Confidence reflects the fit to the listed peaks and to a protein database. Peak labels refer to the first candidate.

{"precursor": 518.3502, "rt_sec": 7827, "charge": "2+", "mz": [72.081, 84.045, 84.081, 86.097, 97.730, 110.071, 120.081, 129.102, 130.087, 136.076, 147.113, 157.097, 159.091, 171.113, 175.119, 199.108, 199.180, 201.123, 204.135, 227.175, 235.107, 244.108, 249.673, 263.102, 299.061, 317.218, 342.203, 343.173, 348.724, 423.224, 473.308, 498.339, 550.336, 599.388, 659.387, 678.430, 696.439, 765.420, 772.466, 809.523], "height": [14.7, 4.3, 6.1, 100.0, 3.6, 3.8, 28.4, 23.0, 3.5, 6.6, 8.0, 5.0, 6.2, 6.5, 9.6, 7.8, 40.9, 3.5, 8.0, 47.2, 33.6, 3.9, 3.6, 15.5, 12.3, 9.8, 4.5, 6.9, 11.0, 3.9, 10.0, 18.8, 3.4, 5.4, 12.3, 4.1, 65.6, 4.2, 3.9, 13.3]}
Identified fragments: y(1) = 175.119 | y(4) = 498.339 | y(4)++ = 249.673 | y(5) = 599.388 | y(6) = 696.439 | y(6)++ = 348.724 | y(7) = 809.523 | b(2) = 227.175 | y(6)-H2O = 678.430 | a(2) = 199.180 | int(PT-CO) = 171.113 | int(PT) = 199.108 | L/I immonium = 86.097
Match: LLLPTPLLR
Estimated probability: 99%
Chemical formula: C50H90N12O11 | Error: +0.6 ppm | Backbone bonds with an ion: 5 of 8 | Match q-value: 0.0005
Further peaks fit a co-eluting peptide: DFIWGVIGK, charge 2, m/z 517.79; its peaks: y(1) = 147.113 | y(2) = 204.135 | b(2) = 263.102 | y(3) = 317.218 | y(5) = 473.308 | y(6) = 659.387 | y(7) = 772.466

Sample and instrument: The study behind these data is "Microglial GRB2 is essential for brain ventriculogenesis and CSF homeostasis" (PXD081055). Source organism: Mus musculus. Sample details: material: whole brain; genotype: wild type (Grb2 fl/fl control). Proteolytic enzyme: trypsin. The spectra come from Q Exactive Plus, and fragmentation was by HCD.